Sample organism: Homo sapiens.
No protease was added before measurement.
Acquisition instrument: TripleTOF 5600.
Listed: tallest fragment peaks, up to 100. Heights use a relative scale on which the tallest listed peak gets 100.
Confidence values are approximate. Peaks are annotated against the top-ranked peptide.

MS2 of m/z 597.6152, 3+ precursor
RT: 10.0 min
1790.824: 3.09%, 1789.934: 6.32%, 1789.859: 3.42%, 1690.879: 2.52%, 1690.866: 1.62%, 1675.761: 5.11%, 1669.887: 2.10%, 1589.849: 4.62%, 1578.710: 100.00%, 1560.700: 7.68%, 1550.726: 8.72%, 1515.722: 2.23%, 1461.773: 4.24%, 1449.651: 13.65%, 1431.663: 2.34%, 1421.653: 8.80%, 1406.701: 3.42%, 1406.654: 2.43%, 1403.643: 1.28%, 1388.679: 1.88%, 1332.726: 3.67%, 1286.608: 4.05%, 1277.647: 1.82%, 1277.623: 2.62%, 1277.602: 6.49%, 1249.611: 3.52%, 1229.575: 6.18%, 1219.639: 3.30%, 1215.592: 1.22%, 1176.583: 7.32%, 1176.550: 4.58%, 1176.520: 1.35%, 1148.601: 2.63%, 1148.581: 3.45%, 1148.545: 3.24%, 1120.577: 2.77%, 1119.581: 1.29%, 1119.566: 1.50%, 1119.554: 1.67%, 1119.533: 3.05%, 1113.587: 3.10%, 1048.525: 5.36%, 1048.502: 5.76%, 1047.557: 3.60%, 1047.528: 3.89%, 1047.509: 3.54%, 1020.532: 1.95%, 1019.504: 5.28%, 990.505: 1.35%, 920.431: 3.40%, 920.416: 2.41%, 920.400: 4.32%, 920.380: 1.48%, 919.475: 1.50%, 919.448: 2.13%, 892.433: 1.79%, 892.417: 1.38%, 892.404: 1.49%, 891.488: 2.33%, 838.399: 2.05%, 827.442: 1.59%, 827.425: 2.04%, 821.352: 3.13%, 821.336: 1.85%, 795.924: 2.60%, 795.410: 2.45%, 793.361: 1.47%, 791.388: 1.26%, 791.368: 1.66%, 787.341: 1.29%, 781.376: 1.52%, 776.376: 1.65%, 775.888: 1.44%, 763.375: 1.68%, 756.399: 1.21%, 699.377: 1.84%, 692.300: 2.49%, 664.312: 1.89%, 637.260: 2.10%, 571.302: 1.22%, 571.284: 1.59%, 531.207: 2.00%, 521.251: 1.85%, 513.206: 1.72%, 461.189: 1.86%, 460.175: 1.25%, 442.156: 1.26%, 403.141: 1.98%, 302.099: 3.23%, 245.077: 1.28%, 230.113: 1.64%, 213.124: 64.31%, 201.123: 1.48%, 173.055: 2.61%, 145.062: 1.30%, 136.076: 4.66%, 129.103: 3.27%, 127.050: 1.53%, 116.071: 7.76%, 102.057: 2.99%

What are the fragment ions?
116.071 is y1+; 213.124 is y2+; 1388.679 is y13+; 173.055 is b2+; 302.099 is b3+; 403.141 is b4+; 460.175 is b5+; 531.207 is b6+; 1229.575 is b12+; 1286.608 is b13+; 1449.651 is b14+; 1578.710 is b15+; 1675.761 is b16+; 442.156 is b5-H2O+; 1431.663 is b14-H2O+; 1560.700 is b15-H2O+; 145.062 is a2+; 1790.824 is p+; 230.113 is int TGA; 245.077 is int DE; 136.076 is immonium Y

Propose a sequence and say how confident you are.
GDETGAKVERADGYEPP
Confidence: 0.99

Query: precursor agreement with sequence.
Since the calculated m/z is 597.6112, the error works out to +6.6 ppm.

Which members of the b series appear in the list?
b2, b3, b4, b5, b6, b12, b13, b14, b15 and b16.

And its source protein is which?
Small ribosomal subunit protein eS1 (RPS3A, P61247), residues 243 to 259.

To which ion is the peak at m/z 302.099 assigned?
That's b3+ at m/z 302.099, in other words the first 3 residues (GDE), charge 1+.